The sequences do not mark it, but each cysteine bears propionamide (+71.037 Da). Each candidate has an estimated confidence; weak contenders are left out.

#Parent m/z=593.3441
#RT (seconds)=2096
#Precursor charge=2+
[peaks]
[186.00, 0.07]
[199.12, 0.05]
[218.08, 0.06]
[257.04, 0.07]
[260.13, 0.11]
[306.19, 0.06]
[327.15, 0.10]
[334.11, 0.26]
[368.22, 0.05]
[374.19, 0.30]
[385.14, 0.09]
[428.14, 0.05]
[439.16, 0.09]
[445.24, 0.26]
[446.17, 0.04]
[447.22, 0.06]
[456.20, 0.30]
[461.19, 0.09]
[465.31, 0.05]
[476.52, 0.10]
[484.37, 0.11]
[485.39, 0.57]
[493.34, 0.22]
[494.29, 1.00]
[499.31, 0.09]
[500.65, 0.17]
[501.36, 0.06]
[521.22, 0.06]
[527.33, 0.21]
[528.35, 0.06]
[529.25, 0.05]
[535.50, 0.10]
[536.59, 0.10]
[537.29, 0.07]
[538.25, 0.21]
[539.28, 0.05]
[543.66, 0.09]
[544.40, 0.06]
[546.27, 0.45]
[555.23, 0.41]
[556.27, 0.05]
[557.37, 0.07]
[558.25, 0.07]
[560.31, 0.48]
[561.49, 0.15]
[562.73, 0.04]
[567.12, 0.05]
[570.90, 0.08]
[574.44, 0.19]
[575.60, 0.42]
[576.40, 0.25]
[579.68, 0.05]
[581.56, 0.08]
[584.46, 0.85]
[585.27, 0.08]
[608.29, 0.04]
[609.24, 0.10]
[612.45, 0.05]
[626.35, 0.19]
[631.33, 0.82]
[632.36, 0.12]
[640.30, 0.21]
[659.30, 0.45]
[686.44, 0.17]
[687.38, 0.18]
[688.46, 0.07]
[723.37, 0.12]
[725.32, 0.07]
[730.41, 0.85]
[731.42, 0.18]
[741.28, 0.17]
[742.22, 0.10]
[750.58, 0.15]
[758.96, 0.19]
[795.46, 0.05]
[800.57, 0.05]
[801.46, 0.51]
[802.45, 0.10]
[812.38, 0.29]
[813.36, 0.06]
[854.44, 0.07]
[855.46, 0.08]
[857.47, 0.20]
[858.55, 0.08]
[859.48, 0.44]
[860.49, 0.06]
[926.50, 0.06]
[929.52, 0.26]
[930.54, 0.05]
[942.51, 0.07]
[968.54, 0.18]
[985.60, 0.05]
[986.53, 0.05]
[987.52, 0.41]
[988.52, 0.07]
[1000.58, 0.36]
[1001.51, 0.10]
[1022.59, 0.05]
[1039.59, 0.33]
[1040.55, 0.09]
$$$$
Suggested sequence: VVQEALTNIAK (confidence 99%)
Chemical formula: C52H92N14O17; Observed mass: 1184.674 Da
Peak labels: b2 199.12, y2 218.08, b3 327.15, b4-NH3 439.16, y4 445.24, y4 isotope 446.17, b4 456.20, y9^2 494.29, b5 527.33, y5 546.27, precursor-H2O^2 584.46, b6 640.30, y6 659.30, b7-H2O 723.37, y7 730.41, y7 isotope 731.42, b7 741.28, b7 isotope 742.22, b8 855.46, y8 859.48, y8 isotope 860.49, b9 968.54, y9 987.52, y9 isotope 988.52, b10-NH3 1022.59, b10 1039.59, b10 isotope 1040.55

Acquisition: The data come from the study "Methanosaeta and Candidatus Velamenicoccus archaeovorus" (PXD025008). Conditions of this sample: run type: fraction series; organism: Methanosaeta and Candidatus Velamenicoccus archaeovorus (enrichment culture); material: cells; medium: methanogenic medium with limonene as carbon source; extract: 10 000 S pellet (10kS cells); fraction: gel slice 02. The sample was digested using trypsin. Mass spectrometer LTQ Orbitrap Velos, fragmentation CID. Low-resolution MS/MS; allow 0.5 m/z on fragment masses.